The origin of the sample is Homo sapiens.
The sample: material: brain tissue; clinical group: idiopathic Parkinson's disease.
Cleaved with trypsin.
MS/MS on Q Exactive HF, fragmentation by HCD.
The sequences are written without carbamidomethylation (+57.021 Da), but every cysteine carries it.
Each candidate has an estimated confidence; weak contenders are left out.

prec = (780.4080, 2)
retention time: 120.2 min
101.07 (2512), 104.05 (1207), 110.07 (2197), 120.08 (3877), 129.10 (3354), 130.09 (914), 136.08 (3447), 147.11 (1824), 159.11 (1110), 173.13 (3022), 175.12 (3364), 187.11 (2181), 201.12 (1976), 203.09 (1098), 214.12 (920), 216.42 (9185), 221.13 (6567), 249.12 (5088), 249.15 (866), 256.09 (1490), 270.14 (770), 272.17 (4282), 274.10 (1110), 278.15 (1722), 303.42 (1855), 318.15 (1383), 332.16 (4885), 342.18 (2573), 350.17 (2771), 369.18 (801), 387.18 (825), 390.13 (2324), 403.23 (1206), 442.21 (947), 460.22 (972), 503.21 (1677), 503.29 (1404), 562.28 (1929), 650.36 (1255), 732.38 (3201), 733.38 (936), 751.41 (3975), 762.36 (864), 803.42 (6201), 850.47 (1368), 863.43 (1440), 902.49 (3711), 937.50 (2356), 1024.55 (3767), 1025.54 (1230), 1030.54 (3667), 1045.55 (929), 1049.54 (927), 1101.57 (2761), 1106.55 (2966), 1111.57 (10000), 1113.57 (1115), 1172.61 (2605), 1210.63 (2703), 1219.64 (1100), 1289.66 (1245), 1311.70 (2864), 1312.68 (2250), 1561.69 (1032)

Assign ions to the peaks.
101.07 → imm Q
120.08 → imm F
175.12 → y1
221.13 → a2
249.12 → b2
332.16 → b3-H2O
350.17 → b3
503.29 → y4
650.36 → y5
751.41 → y6
850.47 → y7
937.50 → y8
1024.55 → y9
1111.57 → y10
1210.63 → y11
1311.70 → y12

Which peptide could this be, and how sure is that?
TFTVSSSVTFQVTR
Conf.: 99%
Close rivals: none

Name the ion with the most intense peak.
For m/z 1111.57, the assignment is y10: the last 10 residues (SSSVTFQVTR), charge 1+.

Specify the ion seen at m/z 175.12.
The ion y1 gives the peak at m/z 175.12; it corresponds to the last residue (R), charge 1+.